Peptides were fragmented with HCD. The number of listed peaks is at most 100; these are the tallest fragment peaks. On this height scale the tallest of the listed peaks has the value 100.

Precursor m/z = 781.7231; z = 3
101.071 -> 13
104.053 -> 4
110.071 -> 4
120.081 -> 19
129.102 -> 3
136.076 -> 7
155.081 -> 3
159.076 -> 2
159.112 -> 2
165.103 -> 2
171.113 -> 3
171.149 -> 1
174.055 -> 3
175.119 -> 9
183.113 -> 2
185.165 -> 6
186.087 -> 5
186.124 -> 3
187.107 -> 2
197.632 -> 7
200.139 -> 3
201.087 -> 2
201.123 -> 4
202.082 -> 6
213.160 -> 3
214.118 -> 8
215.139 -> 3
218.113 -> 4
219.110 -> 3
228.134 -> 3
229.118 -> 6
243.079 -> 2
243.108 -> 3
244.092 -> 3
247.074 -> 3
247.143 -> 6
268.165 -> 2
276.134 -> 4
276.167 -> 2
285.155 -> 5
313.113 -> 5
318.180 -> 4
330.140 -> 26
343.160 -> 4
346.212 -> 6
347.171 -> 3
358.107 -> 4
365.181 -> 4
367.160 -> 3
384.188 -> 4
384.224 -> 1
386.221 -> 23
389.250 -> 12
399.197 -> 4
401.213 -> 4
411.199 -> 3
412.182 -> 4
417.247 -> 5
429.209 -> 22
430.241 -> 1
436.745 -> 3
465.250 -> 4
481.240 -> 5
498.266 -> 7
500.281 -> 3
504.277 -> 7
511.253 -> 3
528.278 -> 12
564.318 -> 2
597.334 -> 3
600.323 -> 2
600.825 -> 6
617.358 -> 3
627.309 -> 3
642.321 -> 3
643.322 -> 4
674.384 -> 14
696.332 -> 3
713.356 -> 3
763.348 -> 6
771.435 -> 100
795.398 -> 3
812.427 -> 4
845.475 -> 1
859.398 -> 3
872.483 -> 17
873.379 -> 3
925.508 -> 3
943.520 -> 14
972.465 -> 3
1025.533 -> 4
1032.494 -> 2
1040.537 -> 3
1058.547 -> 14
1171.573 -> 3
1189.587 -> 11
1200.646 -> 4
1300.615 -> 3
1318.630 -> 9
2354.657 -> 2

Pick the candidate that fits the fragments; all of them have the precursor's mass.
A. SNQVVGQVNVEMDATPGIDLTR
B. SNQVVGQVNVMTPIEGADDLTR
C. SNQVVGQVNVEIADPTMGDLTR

A, that is, SNQVVGQVNVEMDATPGIDLTR.

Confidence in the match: very high
Labelled peaks: 101.071 -> immonium Q, 104.053 -> immonium M, 155.081 -> internal PG, 171.113 -> internal GI, 175.119 -> y(1), 186.087 -> internal GQ, 186.124 -> y(3)-H2O^2+, 200.139 -> internal QV-CO, 201.123 -> internal VE-CO, 202.082 -> b(2), 214.118 -> internal VN, 215.139 -> internal LT, 228.134 -> internal QV, 229.118 -> internal VE, 243.108 -> internal NQ, 247.074 -> internal MD, 268.165 -> internal PGI, 276.167 -> y(2), 285.155 -> internal VGQ, 313.113 -> b(3)-NH3, 330.140 -> b(3), 343.160 -> internal NVE, 384.224 -> internal QVVG, 386.221 -> y(7)^2+, 389.250 -> y(3), 399.197 -> internal GQVN, 401.213 -> a(4), 411.199 -> b(4)-H2O, 412.182 -> b(4)-NH3, 429.209 -> b(4), 436.745 -> y(8)^2+, 500.281 -> a(5), 504.277 -> y(4), 511.253 -> b(5)-NH3, 528.278 -> b(5), 617.358 -> y(5), 674.384 -> y(6), 696.332 -> b(7)-NH3, 713.356 -> b(7), 771.435 -> y(7), 795.398 -> b(8)-NH3, 812.427 -> b(8), 872.483 -> y(8), 925.508 -> y(9)-H2O, 943.520 -> y(9), 1025.533 -> b(10), 1040.537 -> y(10)-H2O, 1058.547 -> y(10), 1171.573 -> y(11)-H2O, 1189.587 -> y(11), 1300.615 -> y(12)-H2O, 1318.630 -> y(12)